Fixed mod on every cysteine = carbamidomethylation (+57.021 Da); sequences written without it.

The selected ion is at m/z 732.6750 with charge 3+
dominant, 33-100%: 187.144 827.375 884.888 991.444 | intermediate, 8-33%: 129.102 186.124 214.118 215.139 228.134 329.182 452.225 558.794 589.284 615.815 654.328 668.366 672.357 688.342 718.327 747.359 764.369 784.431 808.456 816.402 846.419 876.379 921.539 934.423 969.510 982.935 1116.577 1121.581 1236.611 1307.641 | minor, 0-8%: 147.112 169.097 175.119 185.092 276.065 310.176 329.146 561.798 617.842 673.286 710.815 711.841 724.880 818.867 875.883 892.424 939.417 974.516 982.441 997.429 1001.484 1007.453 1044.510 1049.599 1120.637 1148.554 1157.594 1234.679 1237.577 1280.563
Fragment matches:
m/z 175.119: y1+ +R
m/z 452.225: y4+ +GYG
m/z 589.284: y5+ +H
m/z 718.327: y6+ +E
m/z 846.419: y7+ +K
m/z 974.516: y8+ +K
m/z 1121.581: y9+ +F
m/z 1236.611: y10+ +D
m/z 1307.641: y11+ +A
m/z 654.328: y11++
m/z 711.841: y12++ +D
m/z 747.359: y13++ +A
m/z 827.375: y14++ +C
m/z 884.888: y15++ +D
m/z 934.423: y16++ +V
m/z 991.444: y17++ +N
m/z 215.139: b2+ +TI
m/z 329.182: b3+ +N
m/z 982.935: b17++
m/z 818.867: y14-NH3++
m/z 875.883: y15-H2O++
m/z 876.379: y15-NH3++
m/z 982.441: y17-H2O++
m/z 187.144: a2+
m/z 186.124: internal-NV-CO
m/z 214.118: internal-NV
m/z 228.134: internal-IN
m/z 276.065: internal-DC
m/z 329.146: internal-NVD
Suggested sequence: TINVDCADADFKKEHGYGR, secure
Modifications: only the fixed ones
Calculated monoisotopic mass: 2195.0066 Da
Precursor error: -1.5 ppm
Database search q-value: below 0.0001
Measured neutral mass: 2195.003 Da

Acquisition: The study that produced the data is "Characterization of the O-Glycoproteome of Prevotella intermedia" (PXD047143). Organism: Prevotella intermedia ATCC 25611 = DSM 20706. The sample: strain: ATCC 25611. The proteins had been digested by trypsin. These spectra were measured on Orbitrap Fusion Lumos.